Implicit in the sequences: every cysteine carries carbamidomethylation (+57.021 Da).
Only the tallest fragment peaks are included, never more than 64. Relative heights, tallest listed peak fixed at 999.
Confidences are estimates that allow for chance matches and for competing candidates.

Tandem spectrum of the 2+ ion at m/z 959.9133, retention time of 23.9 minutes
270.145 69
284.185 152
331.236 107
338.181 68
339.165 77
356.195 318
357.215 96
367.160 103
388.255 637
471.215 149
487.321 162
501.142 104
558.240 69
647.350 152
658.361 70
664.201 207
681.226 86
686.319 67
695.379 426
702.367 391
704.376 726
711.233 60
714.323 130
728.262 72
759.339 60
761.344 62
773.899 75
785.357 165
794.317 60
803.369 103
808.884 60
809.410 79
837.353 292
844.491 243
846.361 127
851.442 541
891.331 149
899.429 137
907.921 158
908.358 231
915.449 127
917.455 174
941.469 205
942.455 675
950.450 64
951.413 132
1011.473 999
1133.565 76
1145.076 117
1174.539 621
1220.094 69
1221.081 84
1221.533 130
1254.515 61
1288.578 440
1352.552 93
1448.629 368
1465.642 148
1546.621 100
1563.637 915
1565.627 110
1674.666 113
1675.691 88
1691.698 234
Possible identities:
1) NLQDCNYCFGCVGLAK, probability 0.99
Theoretical neutral mass: 1917.8172 Da
Precursor mass error: -2.7 ppm
Share of listed intensity explained: 59%
Backbone bonds with an ion: 12 of 15
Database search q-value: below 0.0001
Precursor neutral mass: 1917.812 Da
Residues whose order the peaks leave open: N1-L2, L14-K16
Ion assignments:
270.145 69 ?
284.185 152 ?
331.236 107 y3
338.181 68 b3-H2O
339.165 77 b3-NH3
356.195 318 b3
357.215 96 ?
367.160 103 ?
388.255 637 y4
471.215 149 b4
487.321 162 y5
501.142 104 ?
558.240 69 ?
647.350 152 y6
658.361 70 ?
664.201 207 ?
681.226 86 ?
686.319 67 ?
695.379 426 ?
702.367 391 ?
704.376 726 y7
711.233 60 ?
714.323 130 ?
728.262 72 b6-NH3
759.339 60 ?
761.344 62 ?
773.899 75 ?
785.357 165 ?
794.317 60 ?
803.369 103 ?
808.884 60 ?
809.410 79 ?
837.353 292 y14-H2O(2+)
844.491 243 ?
846.361 127 y14(2+)
851.442 541 y8
891.331 149 b7-NH3
899.429 137 ?
907.921 158 ?
908.358 231 b7
915.449 127 ?
917.455 174 ?
941.469 205 ?
942.455 675 ?
950.450 64 ?
951.413 132 precursor-NH3(2+)
1011.473 999 y9
1133.565 76 ?
1145.076 117 ?
1174.539 621 y10
1220.094 69 ?
1221.081 84 ?
1221.533 130 ?
1254.515 61 ?
1288.578 440 y11
1352.552 93 ?
1448.629 368 y12
1465.642 148 ?
1546.621 100 y13-NH3
1563.637 915 y13
1565.627 110 ?
1674.666 113 y14-NH3
1675.691 88 ?
1691.698 234 y14

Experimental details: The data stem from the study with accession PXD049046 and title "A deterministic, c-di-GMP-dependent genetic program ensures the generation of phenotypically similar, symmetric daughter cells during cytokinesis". Species: Myxococcus xanthus. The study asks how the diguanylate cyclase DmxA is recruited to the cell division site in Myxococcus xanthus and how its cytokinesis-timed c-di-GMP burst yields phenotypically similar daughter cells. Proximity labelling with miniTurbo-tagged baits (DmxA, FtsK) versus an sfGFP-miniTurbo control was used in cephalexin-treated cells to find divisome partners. The digest was prepared with trypsin. Mass spectrometer Orbitrap Exploris 480, fragmentation HCD.